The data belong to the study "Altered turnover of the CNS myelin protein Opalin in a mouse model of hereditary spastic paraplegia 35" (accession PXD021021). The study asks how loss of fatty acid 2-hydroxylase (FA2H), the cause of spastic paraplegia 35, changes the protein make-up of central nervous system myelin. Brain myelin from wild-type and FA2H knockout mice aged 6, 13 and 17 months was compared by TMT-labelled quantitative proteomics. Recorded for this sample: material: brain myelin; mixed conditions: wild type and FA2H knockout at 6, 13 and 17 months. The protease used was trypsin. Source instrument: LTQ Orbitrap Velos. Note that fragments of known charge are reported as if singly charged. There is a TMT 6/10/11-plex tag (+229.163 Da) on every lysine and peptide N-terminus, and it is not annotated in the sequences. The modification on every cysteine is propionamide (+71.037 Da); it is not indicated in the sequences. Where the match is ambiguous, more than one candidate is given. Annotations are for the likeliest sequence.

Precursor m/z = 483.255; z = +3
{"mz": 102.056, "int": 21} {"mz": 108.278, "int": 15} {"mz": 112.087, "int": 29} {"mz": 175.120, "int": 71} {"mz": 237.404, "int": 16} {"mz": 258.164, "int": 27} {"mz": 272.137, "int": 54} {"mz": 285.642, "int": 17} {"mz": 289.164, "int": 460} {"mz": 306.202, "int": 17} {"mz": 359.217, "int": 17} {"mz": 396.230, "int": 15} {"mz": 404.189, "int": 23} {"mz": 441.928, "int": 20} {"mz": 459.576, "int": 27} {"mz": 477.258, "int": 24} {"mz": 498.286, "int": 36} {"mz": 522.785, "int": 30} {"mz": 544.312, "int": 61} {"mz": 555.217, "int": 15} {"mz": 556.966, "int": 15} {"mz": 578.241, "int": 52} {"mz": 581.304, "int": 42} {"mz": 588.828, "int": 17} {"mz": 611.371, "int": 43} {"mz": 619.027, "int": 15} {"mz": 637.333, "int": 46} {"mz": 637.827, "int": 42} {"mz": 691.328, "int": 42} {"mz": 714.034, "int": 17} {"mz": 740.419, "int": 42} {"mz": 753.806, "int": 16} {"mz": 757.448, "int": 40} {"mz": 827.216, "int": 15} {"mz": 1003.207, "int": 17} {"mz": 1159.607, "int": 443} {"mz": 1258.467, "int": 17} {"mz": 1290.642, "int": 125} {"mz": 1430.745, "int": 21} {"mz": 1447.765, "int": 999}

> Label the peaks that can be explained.
imm(E) = 102.06; imm(R-NH3) = 112.09; y1 = 175.12; b2^2 = 258.16; y2-NH3 = 272.14; y2 = 289.16; b1 = 359.22; y3 = 404.19; precursor-H2O^3 = 477.26; b2-NH3 = 498.29; y4 = 578.24; b3-NH3 = 611.37; b8^2 = 637.33; y5 = 691.33; b4-NH3 = 740.42; b4 = 757.45; b7 = 1159.61; precursor = 1447.77

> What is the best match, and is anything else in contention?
{"ERLELCDNR": "99%"}

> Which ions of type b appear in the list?
b1, b2, b4, b7 and b8.

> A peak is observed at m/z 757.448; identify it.
The peak at m/z 757.448 comes from b4, that is, the first 4 residues (ERLE), charge 1+.